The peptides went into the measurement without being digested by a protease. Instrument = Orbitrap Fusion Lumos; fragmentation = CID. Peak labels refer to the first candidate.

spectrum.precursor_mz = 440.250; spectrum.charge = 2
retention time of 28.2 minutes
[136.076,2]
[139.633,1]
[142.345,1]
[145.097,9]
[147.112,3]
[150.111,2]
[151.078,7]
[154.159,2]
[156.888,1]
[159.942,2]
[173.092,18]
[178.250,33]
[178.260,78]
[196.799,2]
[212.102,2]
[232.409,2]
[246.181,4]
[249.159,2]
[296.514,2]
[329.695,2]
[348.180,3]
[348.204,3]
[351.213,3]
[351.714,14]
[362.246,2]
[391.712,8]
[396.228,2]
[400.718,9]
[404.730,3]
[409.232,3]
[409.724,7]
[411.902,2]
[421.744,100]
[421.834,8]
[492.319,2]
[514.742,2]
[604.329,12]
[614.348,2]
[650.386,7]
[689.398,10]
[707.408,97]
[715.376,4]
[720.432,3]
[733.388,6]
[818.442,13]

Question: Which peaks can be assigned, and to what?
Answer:
| m/z | ion |
|---|---|
| 707.408 | y7 |
| 173.092 | b2 |
| 689.398 | y7-H2O |
| 145.097 | a2 |
| 650.386 | y6 |
| 733.388 | b8 |
| 246.181 | y2 |
| 715.376 | b8-H2O |
| 404.730 | y8^2 |
| 147.112 | y1 |
| 492.319 | y4 |
| 212.102 | b3-H2O |

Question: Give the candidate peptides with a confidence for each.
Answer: ATGGTFVVK, 0.99